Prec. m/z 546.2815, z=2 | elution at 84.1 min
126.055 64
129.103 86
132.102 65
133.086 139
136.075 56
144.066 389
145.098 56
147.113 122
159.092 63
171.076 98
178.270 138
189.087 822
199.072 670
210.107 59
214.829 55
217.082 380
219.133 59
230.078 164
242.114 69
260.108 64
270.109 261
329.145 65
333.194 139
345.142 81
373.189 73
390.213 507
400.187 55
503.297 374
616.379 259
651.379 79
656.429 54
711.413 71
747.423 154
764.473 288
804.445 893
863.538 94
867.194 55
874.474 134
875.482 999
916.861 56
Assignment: DTAGMILGWK
Posterior probability: 99%
Modified residues: none
Chemical formula: C49H78N12O14S
Theoretical neutral mass: 1090.5481 Da
Error: +0.3 ppm
Intensity explained: 72%
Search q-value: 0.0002
Source protein: Presenilin-associated rhomboid-like protein, mitochondrial (PARL, Q9H300)
Protein positions: 319-328
Residues whose order the peaks leave open: D1-T2
Peak annotations: y8+ (875.482), y7+ (804.445), a2+ (189.087), b2-H2O+ (199.072), y3+ (390.213), b2+ (217.082), y4+ (503.297), b3-H2O+ (270.109), y5+ (616.379), y6+ (747.423), y2+ (333.194), y1+ (147.113), y1-H2O+ (129.103), b4+ (345.142), y3-NH3+ (373.189), int AGM (260.108), imm(W) (159.092)
Probable second peptide in the scan: DNVIRIYSL (2+, m/z 546.81): y1+ (132.102), y2+ (219.133), b2+ (230.078), b3+ (329.145), y5+ (651.379), b6+ (711.413), y7+ (863.538), b7+ (874.474)

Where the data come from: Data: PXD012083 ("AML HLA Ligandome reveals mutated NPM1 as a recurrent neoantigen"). The sample derives from Homo sapiens. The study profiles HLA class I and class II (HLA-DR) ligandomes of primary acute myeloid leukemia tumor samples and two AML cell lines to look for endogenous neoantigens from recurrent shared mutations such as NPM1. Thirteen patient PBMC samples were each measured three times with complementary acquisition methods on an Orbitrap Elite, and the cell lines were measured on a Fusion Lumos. Sample conditions: clinical group: acute myeloid leukemia; extract: HLA-bound peptides (immunoprecipitation). A protease was not used on the sample before the peptides were measured. Acquired with HCD fragmentation.